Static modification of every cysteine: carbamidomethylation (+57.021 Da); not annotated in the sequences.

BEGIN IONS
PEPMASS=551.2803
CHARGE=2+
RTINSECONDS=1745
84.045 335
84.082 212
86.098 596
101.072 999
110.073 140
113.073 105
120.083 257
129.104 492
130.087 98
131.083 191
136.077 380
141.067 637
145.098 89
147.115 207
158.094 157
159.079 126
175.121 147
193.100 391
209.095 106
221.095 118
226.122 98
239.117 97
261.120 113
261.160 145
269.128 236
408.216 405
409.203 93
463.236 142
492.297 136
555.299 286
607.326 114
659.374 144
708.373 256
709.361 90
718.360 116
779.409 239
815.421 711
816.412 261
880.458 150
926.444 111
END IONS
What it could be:
* GTQPYFFNK, probability 99%
Modifications: none; Calculated mass: 1100.5291 Da; Error: +15.4 ppm; Intensity explained: 62%; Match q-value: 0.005; Source protein: Metaxin-2 (MTX2, O75431); Location: 198-206; Protein's organism: Homo sapiens; Neutral mass: 1100.546 Da; Specificity: one end was not made by the enzyme
Peak assignments: 101.07 (imm(Q)), 815.42 (y6+), 141.07 (b2-H2O+), 129.10 (y1-H2O+), 408.22 (y6++), 136.08 (imm(Y)), 84.05 (imm(Q-NH3)), 555.30 (y4+), 120.08 (imm(F)), 269.13 (b3-H2O+), 84.08 (imm(K-NH3)), 147.12 (y1+), 131.08 (a2+), 261.16 (y2+), 159.08 (b2+), 718.36 (y5+), 926.44 (y7-NH3+), 226.12 (internal QP), 130.09 (y1-NH3+)

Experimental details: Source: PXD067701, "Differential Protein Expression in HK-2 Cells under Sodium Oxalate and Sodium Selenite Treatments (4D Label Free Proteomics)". Species of origin: Homo sapiens. The sample: strain: HK-2; material: cells. Proteolysis was carried out with trypsin. The mass spectrometer used was Q Exactive, with HCD as the fragmentation method.